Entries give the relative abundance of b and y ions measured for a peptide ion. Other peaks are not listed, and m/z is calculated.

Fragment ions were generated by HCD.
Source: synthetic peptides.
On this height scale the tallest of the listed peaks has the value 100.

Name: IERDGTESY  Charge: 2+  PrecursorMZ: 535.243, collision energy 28
182.081:81 y1
243.134:7 b2
269.113:85 y2
336.669:1 b6^2
398.156:2 y3
399.235:5 b3
401.190:12 b7^2
444.707:19 b8^2
514.262:3 b4
571.283:4 b5
672.331:19 b6
801.374:100 b7
827.353:14 y7
888.406:65 b8
956.396:12 y8

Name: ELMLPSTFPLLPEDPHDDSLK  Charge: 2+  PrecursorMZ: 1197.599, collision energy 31
147.113:1 y1
243.134:57 b2
347.229:2 y3
374.174:46 b3
462.256:5 y4
487.258:7 b4
577.283:6 y5
584.311:2 b5
633.304:1 y11^2
714.342:4 y6
772.391:3 b7
811.394:100 y7
811.907:2 y14^2
919.459:5 b8
926.421:7 y8
954.473:8 y17^2
1011.015:2 y18^2
1055.464:1 y9
1152.517:73 y10
1242.680:1 b11
1265.601:10 y11
1378.685:2 y12
1475.738:45 y13
1622.806:7 y14
1723.854:3 y15
1810.886:1 y16
1907.938:14 y17

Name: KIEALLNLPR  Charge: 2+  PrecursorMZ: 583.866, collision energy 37
175.119:4 y1
242.186:6 b2
272.172:13 y2
371.229:3 b3
385.256:5 y3
442.266:2 b4
499.299:12 y4
555.350:2 b5
612.383:23 y5
725.467:20 y6
796.504:38 y7
925.547:100 y8
1038.631:41 y9

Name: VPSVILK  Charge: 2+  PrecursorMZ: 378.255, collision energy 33
147.113:39 y1
197.128:6 b2
260.197:48 y2
284.160:87 b3
328.721:100 y6^2
373.281:31 y3
383.229:2 b4
472.349:20 y4
559.381:79 y5
656.434:49 y6

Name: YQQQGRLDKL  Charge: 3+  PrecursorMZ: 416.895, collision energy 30
132.102:62 y1
260.197:79 y2
292.129:100 b2
351.219:29 y6^2
375.224:17 y3
415.248:38 y7^2
420.188:8 b3
479.277:88 y8^2
488.308:8 y4
543.307:50 y9^2
701.430:67 y6
829.489:38 y7
957.548:4 y8

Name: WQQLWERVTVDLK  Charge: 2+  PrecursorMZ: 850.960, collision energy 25
147.113:13 y1
260.197:100 y2
315.145:12 b2
375.224:15 y3
443.204:5 b3
474.292:4 y4
556.288:5 b4
575.340:4 y5
693.891:4 y11^2
721.365:29 b11^2
777.907:6 b12^2
830.509:5 y7
1145.631:6 y9
1227.627:4 b9
1326.695:12 b10
1386.774:4 y11
1441.722:57 b11
1554.806:6 b12

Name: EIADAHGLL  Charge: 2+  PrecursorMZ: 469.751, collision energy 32
132.102:56 y1
243.134:14 b2
245.186:2 y2
302.207:2 y3
348.687:8 y7^2
405.229:1 y8^2
439.266:44 y4
510.303:40 y5
625.330:45 y6
694.315:3 b7
696.367:100 y7
807.400:2 b8
809.452:3 y8

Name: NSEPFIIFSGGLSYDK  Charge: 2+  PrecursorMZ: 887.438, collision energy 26
147.113:4 y1
202.082:67 b2
262.140:7 y2
331.125:54 b3
425.203:7 y3
428.178:3 b4
512.235:15 y4
575.246:8 b5
625.319:4 y5
682.341:9 y6
688.330:22 b6
722.380:59 y13^2
739.362:25 y7
786.901:4 y14^2
801.414:12 b7
826.394:47 y8
948.483:5 b8
973.463:100 y9
1035.515:1 b9
1086.547:99 y10
1199.631:29 y11
1346.699:10 y12
1443.752:90 y13
1572.794:2 y14

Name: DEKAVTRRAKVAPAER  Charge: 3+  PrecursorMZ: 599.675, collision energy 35
175.119:100 y1
245.077:5 b2
444.209:11 b4
472.251:26 y4
478.767:16 b8^2
499.299:16 y9^2
543.289:21 y5
578.333:11 b10^2
627.873:11 y11^2
642.357:21 y6
663.386:11 b12^2
677.407:11 y12^2
712.926:16 y13^2
747.431:16 b14^2
770.452:11 y7
811.952:84 b15^2
841.489:21 y8

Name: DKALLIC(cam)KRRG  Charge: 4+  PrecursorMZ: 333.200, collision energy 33
232.140:2 y2
244.129:8 b2
258.672:3 y4^2
263.822:1 y6^3
315.166:15 b3
338.687:41 y5^2
395.229:100 y6^2
428.250:15 b4
451.771:38 y7^2
508.313:4 y8^2
541.334:2 b5
543.832:2 y9^2

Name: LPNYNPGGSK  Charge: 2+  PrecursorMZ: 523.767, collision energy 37
147.113:5 y1
211.144:5 b2
234.145:5 y2
291.166:8 y3
325.187:2 b3
348.188:7 y4
445.241:100 y5
467.225:32 y9^2
559.283:20 y6
722.347:29 y7
836.390:45 y8
933.442:10 y9